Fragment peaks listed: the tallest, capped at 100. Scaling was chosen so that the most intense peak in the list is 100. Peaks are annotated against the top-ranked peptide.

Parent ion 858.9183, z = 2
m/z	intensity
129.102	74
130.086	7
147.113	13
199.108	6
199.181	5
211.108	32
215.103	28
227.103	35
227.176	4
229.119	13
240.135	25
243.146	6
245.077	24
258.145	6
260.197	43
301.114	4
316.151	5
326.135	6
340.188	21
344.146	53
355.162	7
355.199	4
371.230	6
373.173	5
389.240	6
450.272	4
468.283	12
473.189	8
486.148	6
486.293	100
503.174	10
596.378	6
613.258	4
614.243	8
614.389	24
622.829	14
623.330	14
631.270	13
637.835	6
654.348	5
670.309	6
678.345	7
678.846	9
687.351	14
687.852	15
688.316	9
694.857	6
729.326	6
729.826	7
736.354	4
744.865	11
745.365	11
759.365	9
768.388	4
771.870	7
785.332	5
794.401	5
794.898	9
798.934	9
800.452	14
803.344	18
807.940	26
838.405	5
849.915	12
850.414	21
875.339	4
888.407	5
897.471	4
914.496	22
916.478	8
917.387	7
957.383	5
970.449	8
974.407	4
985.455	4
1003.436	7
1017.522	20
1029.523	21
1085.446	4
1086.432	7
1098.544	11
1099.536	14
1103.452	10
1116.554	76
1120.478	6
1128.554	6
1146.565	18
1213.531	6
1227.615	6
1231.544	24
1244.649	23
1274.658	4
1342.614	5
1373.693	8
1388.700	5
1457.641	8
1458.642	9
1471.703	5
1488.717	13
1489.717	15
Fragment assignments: 486.293: y(4); 1116.554: y(10); 129.102: y(1)-H2O; 344.146: b(3); 260.197: y(2); 227.103: int(PE); 211.108: b(2)-H2O; 215.103: int(VD); 240.135: int(EK-H2O); 1231.544: b(11); 614.389: y(5); 245.077: int(DE); 1244.649: y(11); 914.496: y(8); 1029.523: y(9); 340.188: int(PEI); 850.414: prec-H2O^2+ isotope; 803.344: b(7); 1489.717: y(13) isotope; 687.852: y(12)^2+ isotope; 623.330: y(11)^2+ isotope; 687.351: y(12)^2+; 800.452: y(7); 1099.536: y(10)-NH3; 622.829: y(11)^2+; 147.113: y(1); 229.119: b(2); 1488.717: y(13); 468.283: y(4)-H2O; 849.915: prec-H2O^2+; 1098.544: y(10)-H2O; 745.365: y(13)^2+ isotope; 744.865: y(13)^2+; 1103.452: b(10); 688.316: b(6); 678.846: y(12)-H2O^2+ isotope; 794.898: y(14)^2+ isotope; 1458.642: b(13) isotope; 473.189: b(4); 1373.693: y(12); 1457.641: b(13); 355.162: int(DEK-H2O); 917.387: b(8); 729.826: b(13)^2+ isotope; 678.345: y(12)-H2O^2+; 1086.432: b(10)-NH3; 130.086: y(1)-NH3; 371.230: y(3)-H2O; 670.309: b(6)-H2O; 258.145: int(EK); 199.108: int(PE-CO); 1227.615: y(11)-NH3; 389.240: y(3); 729.326: b(13)^2+; 326.135: b(3)-H2O; 1213.531: b(11)-H2O; 596.378: y(5)-H2O; 957.383: b(9)-NH3; 794.401: y(14)^2+; 785.332: b(7)-H2O; 1471.703: y(13)-NH3; 316.151: a(3); 373.173: int(DEK); 897.471: y(8)-NH3; 1085.446: b(10)-H2O; 736.354: y(13)-NH3^2+; 355.199: int(EKP); 974.407: b(9); 301.114: int(NGE)
Potential peptides:
#1 [+42.0106]-SVDEKSDNGEKPEIK - 0.99
Mass error: +0.4 ppm; Backbone bonds with an ion: 14 of 14; Order not fixed by the main ion series: none

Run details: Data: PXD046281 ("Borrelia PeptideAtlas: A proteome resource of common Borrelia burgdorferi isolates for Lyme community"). Species of origin: Borreliella burgdorferi.